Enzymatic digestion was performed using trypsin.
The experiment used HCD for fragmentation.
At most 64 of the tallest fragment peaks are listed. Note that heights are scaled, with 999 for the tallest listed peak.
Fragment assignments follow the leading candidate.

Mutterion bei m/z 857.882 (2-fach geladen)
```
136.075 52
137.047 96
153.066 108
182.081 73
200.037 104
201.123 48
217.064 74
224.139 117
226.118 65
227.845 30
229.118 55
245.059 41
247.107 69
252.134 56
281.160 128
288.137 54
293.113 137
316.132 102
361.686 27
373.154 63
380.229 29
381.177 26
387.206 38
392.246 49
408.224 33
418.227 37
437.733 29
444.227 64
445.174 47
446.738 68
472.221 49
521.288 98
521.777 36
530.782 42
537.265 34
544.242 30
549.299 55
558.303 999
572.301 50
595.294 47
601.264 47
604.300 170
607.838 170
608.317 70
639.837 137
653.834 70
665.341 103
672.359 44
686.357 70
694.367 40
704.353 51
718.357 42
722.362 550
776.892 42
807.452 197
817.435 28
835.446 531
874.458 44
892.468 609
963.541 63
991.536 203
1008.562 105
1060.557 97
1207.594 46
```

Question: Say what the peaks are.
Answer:
182.08	y1 +Y
392.25	b1 +(+304.21)-S
521.29	b2 +E
608.32	b3 +S
665.34	b4 +G
722.36	b5 +G
835.45	b6 +L
892.47	b7 +G
991.54	b8 +V
293.11	y2-H2O
704.35	b5-H2O
817.44	b6-H2O
874.46	b7-H2O
1060.56	b9-H3PO4
1207.59	b10-H3PO4
694.37	a5
807.45	a6
963.54	a8
136.08	immonium Y

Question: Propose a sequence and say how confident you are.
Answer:
1) (+304.21)-SESGGLGVS(+79.97)M(+15.99)VEY (near certain)

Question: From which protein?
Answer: Pumilio homolog 1 (PUM1, Q14671), residues 212 to 224; it is shared, with other genes numbering 1.

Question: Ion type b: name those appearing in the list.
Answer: b1, b2, b3, b4, b5, b6, b7 and b8.